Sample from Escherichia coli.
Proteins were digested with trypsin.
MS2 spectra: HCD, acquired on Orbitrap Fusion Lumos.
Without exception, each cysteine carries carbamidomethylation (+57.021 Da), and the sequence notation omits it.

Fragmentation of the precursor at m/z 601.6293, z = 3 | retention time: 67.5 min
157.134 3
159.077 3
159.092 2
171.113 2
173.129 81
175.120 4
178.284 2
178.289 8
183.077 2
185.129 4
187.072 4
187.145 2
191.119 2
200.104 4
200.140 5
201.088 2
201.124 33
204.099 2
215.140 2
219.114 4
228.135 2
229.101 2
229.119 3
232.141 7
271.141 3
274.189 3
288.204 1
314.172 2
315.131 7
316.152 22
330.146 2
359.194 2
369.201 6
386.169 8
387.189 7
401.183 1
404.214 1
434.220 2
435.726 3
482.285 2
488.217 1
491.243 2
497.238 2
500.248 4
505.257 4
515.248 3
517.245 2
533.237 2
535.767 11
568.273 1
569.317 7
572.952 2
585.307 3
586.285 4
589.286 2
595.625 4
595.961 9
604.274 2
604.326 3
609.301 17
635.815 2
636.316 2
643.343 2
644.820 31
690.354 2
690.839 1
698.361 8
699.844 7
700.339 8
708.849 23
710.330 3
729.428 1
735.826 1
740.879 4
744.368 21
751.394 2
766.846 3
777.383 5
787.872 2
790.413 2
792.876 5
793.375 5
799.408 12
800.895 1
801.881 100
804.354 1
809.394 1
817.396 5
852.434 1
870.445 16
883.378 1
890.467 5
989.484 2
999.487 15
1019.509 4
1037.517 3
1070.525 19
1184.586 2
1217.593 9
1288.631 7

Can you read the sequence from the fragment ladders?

Precursor (3+) at m/z 601.6293: neutral mass 1801.866 Da.

y series, reading in from the C-terminus, initial value water plus a proton (19.018):
y1 175.120: +156.102 = R
y2 232.141: +57.021 = G
y3 369.201: +137.060 = H
y4 482.285: +113.084 = L/I
y5 569.317: +87.032 = S
y6 698.361: +129.044 = E
y7 799.408: +101.047 = T
y8 870.445: +71.037 = A
y9 999.487: +129.042 = E
y10 1070.525: +71.038 = A
y11 1217.593: +147.068 = F
y12 1288.631: +71.038 = A
What is left from the last y ion to MH+: 514.24 = residues left unassigned

b ladder as read from the N-terminus, with a proton (1.007) as the base:
b2 201.124: +200.117 = a gap (could be L/I + S, or T + V, in either order)
b3 316.152: +115.028 = D
b4 387.189: +71.037 = A
b5 515.248: +128.059 = Q
b6 586.285: +71.037 = A

These singly charged ions give only part of the sequence: <200.117>DAQAFAEATESLHGR. I and L are not distinguished.

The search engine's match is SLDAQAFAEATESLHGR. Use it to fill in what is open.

200.117: SL, 200.116 by calculation
The peptide's calculated mass is 1801.859 Da.

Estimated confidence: confident, 99%
Marked peaks: 175.120 (y1), 232.141 (y2), 369.201 (y3), 482.285 (y4), 569.317 (y5), 698.361 (y6), 799.408 (y7), 870.445 (y8), 435.726 (y8^2), 999.487 (y9), 500.248 (y9^2), 1070.525 (y10), 535.767 (y10^2), 1217.593 (y11), 609.301 (y11^2), 1288.631 (y12), 644.820 (y12^2), 708.849 (y13^2), 744.368 (y14^2), 801.881 (y15^2), 201.124 (b2), 316.152 (b3), 387.189 (b4), 515.248 (b5), 586.285 (b6), 852.434 (y8-H2O), 491.243 (y9-H2O^2), 635.815 (y12-H2O^2), 699.844 (y13-H2O^2), 700.339 (y13-NH3^2), 792.876 (y15-H2O^2), 793.375 (y15-NH3^2), 497.238 (b5-H2O), 568.273 (b6-H2O), 173.129 (a2), 359.194 (a4), 595.625 (precursor-H2O^3), 159.077 (int. DA-CO), 183.077 (int. AE-H2O), 187.072 (int. DA), 191.119 (int. AF-CO), 200.104 (int. AQ), 201.088 (int. AE), 219.114 (int. AF), 229.119 (int. LD), 271.141 (int. AQA), 315.131 (int. DAQ), 386.169 (int. DAQA), 636.316 (y12-H2O^2 M+1)